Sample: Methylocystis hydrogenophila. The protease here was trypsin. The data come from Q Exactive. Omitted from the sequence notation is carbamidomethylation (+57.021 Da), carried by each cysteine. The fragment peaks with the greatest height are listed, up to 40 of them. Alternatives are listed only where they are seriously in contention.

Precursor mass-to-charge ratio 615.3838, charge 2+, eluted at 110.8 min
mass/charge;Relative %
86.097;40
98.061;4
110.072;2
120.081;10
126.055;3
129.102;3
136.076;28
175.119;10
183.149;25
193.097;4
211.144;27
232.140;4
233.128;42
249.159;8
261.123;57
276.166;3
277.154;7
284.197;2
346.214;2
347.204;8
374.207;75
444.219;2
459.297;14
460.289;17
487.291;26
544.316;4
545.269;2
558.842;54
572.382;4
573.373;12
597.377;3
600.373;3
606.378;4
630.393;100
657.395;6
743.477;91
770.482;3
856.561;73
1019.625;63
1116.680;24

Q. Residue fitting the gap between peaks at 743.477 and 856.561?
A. They sit 113.084 apart, and that matches leucine or isoleucine (L/I) (residue mass 113.084).

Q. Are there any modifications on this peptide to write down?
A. No, none to report.

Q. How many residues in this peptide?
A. The peptide has 11 residues.

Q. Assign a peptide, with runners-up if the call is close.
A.
1. IPYLLGLIATR | 0.99

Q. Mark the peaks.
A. 175.12 -> y1; 276.17 -> y2; 347.20 -> y3; 460.29 -> y4; 573.37 -> y5; 630.39 -> y6; 743.48 -> y7; 856.56 -> y8; 1019.63 -> y9; 1116.68 -> y10; 558.84 -> y10 2+; 211.14 -> b2; 374.21 -> b3; 487.29 -> b4; 600.37 -> b5; 657.40 -> b6; 770.48 -> b7; 183.15 -> a2; 346.21 -> a3; 459.30 -> a4; 572.38 -> a5; 606.38 -> precursor-H2O 2+; 233.13 -> internal-PY-CO; 249.16 -> internal-YL-CO; 261.12 -> internal-PY; 277.15 -> internal-YL; 284.20 -> internal-LLG; 544.32 -> internal-PYLLG; 86.10 -> immonium L/I; 136.08 -> immonium Y

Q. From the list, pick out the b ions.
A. b2, b3, b4, b5, b6 and b7.

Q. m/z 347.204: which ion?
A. m/z 347.204: y3, the last 3 residues (ATR), charge 1+.

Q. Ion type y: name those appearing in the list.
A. y1, y2, y3, y4, y5, y6, y7, y8, y9 and y10.